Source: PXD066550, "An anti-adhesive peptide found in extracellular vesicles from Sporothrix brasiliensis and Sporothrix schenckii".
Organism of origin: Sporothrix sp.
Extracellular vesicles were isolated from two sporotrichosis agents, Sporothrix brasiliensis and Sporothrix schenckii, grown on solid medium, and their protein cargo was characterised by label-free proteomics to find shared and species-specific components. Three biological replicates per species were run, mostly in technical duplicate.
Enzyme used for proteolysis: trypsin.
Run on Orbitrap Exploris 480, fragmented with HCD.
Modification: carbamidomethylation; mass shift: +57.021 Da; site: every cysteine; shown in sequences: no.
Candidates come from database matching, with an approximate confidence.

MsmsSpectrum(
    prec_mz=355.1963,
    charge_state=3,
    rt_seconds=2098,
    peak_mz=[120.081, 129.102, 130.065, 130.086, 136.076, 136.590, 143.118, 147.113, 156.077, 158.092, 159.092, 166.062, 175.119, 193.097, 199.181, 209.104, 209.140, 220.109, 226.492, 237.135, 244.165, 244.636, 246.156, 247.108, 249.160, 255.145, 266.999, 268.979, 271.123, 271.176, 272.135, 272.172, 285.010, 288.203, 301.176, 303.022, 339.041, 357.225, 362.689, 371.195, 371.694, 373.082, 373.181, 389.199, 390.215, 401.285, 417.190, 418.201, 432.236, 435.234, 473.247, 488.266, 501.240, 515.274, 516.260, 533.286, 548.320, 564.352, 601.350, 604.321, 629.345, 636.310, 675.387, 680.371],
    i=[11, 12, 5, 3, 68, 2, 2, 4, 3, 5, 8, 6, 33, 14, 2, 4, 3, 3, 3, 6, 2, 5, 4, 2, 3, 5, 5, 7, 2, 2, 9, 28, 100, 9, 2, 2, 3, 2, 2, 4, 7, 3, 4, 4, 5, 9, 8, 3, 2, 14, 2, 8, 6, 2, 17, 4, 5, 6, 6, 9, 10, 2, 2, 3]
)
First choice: MREVLYPR
Confidence: 99%
Also possible: none found
Molecular formula: C47H78N14O12S
Theoretical neutral mass: 1062.5644 Da
Mass error: +2.5 ppm
Cleavages seen: 5 of 7
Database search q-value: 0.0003
Protein match: Protein YIP (SEUCBS140593_009157, A0ABP0CV48)
Position in protein: 110-117
Order not shown by the fragments: M1-E3
Peaks accounted for: Y immonium = 136.076, y2^2 = 136.590, y1-17 = 158.092, y1 = 175.119, y2-17 = 255.145, b2-17 = 271.123, y2 = 272.172, a3 = 389.199, b3 = 417.190, y3 = 435.234, a4 = 488.266, b4 = 516.260, y4 = 548.320, a5 = 601.350, b5 = 629.345